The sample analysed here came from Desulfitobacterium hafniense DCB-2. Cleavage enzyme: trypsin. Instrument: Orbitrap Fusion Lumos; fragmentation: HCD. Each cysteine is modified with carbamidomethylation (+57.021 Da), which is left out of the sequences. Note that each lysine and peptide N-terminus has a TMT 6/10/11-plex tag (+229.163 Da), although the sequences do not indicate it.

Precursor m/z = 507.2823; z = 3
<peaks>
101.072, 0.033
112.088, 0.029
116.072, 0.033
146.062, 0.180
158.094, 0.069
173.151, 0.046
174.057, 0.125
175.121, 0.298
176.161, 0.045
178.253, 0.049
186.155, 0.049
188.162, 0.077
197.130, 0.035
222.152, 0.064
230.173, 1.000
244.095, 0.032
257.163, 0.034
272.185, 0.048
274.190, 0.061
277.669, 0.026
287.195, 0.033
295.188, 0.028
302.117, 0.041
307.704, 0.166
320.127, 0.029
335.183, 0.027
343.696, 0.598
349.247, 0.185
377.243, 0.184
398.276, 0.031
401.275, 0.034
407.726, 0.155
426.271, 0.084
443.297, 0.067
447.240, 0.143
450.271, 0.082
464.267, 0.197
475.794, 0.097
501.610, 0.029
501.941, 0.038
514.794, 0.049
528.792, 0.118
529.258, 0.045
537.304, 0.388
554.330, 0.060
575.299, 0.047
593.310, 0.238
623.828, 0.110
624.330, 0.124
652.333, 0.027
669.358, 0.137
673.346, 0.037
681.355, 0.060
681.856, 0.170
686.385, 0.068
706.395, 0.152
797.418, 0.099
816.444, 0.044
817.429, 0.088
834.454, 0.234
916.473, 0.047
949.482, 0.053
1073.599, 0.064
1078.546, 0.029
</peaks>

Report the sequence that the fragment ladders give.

The precursor appears at m/z 507.2823 with charge 3+; its neutral mass is 1518.825 Da.

y series read C-terminus first; origin at water plus a proton (19.018):
y1 175.121: +156.103 = R
y2 274.190: +99.069 = V
y3 464.267: +190.077 = W(+3.99)
y4 593.310: +129.043 = E
y5 706.395: +113.085 = L/I
y6 834.454: +128.059 = Q
y7 949.482: +115.028 = D
Delta mass, final y ion to intact peptide (MH+): 570.35 = a gap (residues unknown)

b ions read from the N-terminal end; the starting point is a proton (1.007):
b1 287.195: +286.188 = G with the terminal +229.16
b2 443.297: +156.102 = R
b4 686.385: +243.088 = a gap that could be D + Q, or E + N, or G + W

Given the precursor mass, the b ion at 443.297 and the y ion at 949.482 break bonds that are 128.06 apart: Q

The peptide comes out as GRQDQIEW[Trp->Kynurenin]VR, calculated mass 1518.811 Da. Telling L from I takes more than these masses.

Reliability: probable
Assignments: Imm-Q 101.07, Imm-R-NH3 112.09, y1-NH3 158.09, y1 175.12, b2++ 222.15, whole tag 230.17, QD internal 244.10, y2-NH3 257.16, y2 274.19, b3-NH3++ 277.67, b1 287.20, EW[Trp->Kynurenin]-H2O internal 302.12, EW[Trp->Kynurenin] internal 320.13, b4-NH3++ 335.18, b4++ 343.70, b5++ 407.73, b2-NH3 426.27, b2 443.30, y3-NH3 447.24, y3 464.27, precursor-NH3+++ 501.61, precursor-NH3+++ M+1 501.94, b7++ 528.79, b3-NH3 554.33, y4-H2O 575.30, y4 593.31, b8++ 623.83, b8++ M+1 624.33, b4-NH3 669.36, b4 686.39, y5 706.40, b5-NH3 797.42, y6-H2O 816.44, y6-NH3 817.43, y6 834.45, y7 949.48